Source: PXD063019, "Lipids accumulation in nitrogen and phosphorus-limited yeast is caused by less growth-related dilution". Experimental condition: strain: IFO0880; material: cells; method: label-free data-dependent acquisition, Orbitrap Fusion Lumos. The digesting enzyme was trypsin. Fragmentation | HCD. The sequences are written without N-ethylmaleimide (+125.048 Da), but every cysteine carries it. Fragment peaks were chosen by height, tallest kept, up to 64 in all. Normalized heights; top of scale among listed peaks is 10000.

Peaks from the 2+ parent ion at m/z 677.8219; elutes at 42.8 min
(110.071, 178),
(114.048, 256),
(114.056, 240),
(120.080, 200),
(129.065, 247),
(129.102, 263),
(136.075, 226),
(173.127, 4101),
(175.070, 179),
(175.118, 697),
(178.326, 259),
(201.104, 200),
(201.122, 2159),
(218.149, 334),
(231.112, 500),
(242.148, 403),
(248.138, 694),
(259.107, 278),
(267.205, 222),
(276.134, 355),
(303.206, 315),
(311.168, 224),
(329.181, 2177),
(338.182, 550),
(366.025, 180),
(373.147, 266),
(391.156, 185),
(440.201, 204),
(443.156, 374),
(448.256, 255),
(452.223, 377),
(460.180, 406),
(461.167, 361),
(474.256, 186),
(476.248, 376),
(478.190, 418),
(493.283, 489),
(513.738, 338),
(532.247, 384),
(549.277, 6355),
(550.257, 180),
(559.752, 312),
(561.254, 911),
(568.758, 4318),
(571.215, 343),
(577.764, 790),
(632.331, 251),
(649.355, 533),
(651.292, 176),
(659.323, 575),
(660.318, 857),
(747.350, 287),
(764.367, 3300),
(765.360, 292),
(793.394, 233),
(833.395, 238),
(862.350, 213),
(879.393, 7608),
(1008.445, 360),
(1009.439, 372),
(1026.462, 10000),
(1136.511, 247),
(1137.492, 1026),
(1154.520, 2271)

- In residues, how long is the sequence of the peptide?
  11 residues long.

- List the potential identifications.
  SLEFNSQPNYR
Estimated confidence: 99%

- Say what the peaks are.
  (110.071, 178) [unknown],
(114.048, 256) [unknown],
(114.056, 240) [unknown],
(120.080, 200) [immonium F],
(129.065, 247) [unknown],
(129.102, 263) [unknown],
(136.075, 226) [immonium Y],
(173.127, 4101) [a2],
(175.070, 179) [unknown],
(175.118, 697) [y1],
(178.326, 259) [unknown],
(201.104, 200) [unknown],
(201.122, 2159) [b2],
(218.149, 334) [unknown],
(231.112, 500) [unknown],
(242.148, 403) [unknown],
(248.138, 694) [unknown],
(259.107, 278) [unknown],
(267.205, 222) [unknown],
(276.134, 355) [unknown],
(303.206, 315) [unknown],
(311.168, 224) [unknown],
(329.181, 2177) [unknown],
(338.182, 550) [y2],
(366.025, 180) [unknown],
(373.147, 266) [unknown],
(391.156, 185) [unknown],
(440.201, 204) [unknown],
(443.156, 374) [unknown],
(448.256, 255) [unknown],
(452.223, 377) [y3],
(460.180, 406) [unknown],
(461.167, 361) [unknown],
(474.256, 186) [unknown],
(476.248, 376) [unknown],
(478.190, 418) [internal-EFNS],
(493.283, 489) [unknown],
(513.738, 338) [unknown],
(532.247, 384) [y4-NH3],
(549.277, 6355) [y4],
(550.257, 180) [unknown],
(559.752, 312) [unknown],
(561.254, 911) [unknown],
(568.758, 4318) [y9-H2O++],
(571.215, 343) [unknown],
(577.764, 790) [y9++],
(632.331, 251) [unknown],
(649.355, 533) [unknown],
(651.292, 176) [unknown],
(659.323, 575) [unknown],
(660.318, 857) [unknown],
(747.350, 287) [unknown],
(764.367, 3300) [y6],
(765.360, 292) [unknown],
(793.394, 233) [unknown],
(833.395, 238) [unknown],
(862.350, 213) [unknown],
(879.393, 7608) [unknown],
(1008.445, 360) [y8-NH3],
(1009.439, 372) [unknown],
(1026.462, 10000) [unknown],
(1136.511, 247) [y9-H2O],
(1137.492, 1026) [y9-NH3],
(1154.520, 2271) [y9]